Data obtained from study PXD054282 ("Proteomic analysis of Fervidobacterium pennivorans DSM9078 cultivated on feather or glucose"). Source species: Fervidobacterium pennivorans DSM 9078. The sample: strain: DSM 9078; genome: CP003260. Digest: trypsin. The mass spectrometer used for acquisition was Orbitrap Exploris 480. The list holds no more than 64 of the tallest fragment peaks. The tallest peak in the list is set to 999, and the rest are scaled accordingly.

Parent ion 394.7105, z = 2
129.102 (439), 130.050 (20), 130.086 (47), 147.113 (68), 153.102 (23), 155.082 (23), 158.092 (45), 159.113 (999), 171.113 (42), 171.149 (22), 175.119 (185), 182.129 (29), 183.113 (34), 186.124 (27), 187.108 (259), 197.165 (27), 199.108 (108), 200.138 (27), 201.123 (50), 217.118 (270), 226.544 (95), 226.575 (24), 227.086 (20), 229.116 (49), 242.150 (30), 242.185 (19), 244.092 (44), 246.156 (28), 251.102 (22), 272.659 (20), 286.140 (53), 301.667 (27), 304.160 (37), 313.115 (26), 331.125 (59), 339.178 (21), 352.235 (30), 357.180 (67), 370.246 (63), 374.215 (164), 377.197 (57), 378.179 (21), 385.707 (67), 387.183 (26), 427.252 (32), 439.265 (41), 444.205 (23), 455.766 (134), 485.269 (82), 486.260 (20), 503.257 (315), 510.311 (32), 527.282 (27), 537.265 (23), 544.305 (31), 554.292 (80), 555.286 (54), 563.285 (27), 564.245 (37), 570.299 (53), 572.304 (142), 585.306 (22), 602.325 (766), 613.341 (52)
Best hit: KLQDSPT
Posterior probability: 90%
Calculated monoisotopic mass: 787.4076 Da
Precursor error: -1.4 ppm
Matched intensity: 17%
Bond coverage: 4 of 6
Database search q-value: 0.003
Source protein: Ferritin (Ferpe_0764, H9UBI8)
Location: 142-148
Peptide ends: one end was not made by the enzyme
Fragment annotation: 217.118 (y2) | 242.185 (b2) | 370.246 (b3) | 485.269 (b4) | 572.304 (b5) | 199.108 (y2-H2O) | 286.140 (y3-H2O) | 352.235 (b3-H2O) | 554.292 (b5-H2O) | 555.286 (b5-NH3) | 544.305 (a5) | 385.707 (prec-H2O++)